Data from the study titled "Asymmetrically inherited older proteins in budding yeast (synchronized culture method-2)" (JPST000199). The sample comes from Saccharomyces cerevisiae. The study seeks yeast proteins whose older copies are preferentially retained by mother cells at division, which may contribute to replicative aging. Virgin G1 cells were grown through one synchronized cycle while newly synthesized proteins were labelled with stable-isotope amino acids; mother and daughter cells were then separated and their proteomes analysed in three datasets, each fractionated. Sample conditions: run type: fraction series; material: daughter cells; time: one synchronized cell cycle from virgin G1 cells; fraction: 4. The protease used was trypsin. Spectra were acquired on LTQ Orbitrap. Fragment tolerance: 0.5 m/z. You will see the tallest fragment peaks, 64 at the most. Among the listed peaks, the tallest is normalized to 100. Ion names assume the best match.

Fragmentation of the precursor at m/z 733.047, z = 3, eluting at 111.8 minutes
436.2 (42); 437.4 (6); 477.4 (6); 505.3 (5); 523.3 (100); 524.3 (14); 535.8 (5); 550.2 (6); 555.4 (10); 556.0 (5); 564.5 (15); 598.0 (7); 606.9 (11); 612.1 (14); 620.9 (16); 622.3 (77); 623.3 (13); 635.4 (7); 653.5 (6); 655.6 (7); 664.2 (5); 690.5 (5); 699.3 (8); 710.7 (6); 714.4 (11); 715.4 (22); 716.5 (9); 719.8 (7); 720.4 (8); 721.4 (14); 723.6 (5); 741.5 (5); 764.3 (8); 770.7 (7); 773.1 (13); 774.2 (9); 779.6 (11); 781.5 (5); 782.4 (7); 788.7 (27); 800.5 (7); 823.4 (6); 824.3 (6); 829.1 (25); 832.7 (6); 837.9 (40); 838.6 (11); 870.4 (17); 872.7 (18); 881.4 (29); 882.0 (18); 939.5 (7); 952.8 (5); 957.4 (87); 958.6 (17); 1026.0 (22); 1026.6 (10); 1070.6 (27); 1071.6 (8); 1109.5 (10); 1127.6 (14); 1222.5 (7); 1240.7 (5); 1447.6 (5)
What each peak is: y6 at 741.5, y7 +E at 870.4, y7²⁺ at 436.2, y8 +S at 957.4, y9 +I at 1070.6, y9²⁺ at 535.8, y13²⁺ at 699.3, y14²⁺ +F at 773.1, b5 at 653.5, b6 +F at 800.5, b10 at 1127.6, b10²⁺ at 564.5, b11 +I at 1240.7, b11²⁺ at 620.9, y8-H2O at 939.5, b4-NH3 at 523.3, b5-H2O at 635.4, b6-H2O at 782.4, b10-H2O at 1109.5, b10-H2O²⁺ at 555.4, b11-H2O²⁺ at 612.1, b4-NH3 13C at 524.3, y9 13C at 1071.6
Call: EK(+6.02)FELFGGNVISELVSC(+57.02)EK(+6.02), probability 90%
Mods: a heavy SILAC label on K2, carbamidomethylation on C17 and a heavy SILAC label on K19; Molecular formula: C85[13C]12H153N23O32S; Explained intensity: 46%; Cleavages seen: 6 of 18; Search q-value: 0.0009; Protein match: Hsp90 co-chaperone AHA1 (AHA1, Q12449); Location: 259-277; Protein's organism: Saccharomyces cerevisiae; Measured neutral mass: 2196.119 Da; Order taken from the database: E1-L5, G7-V10, L14-K19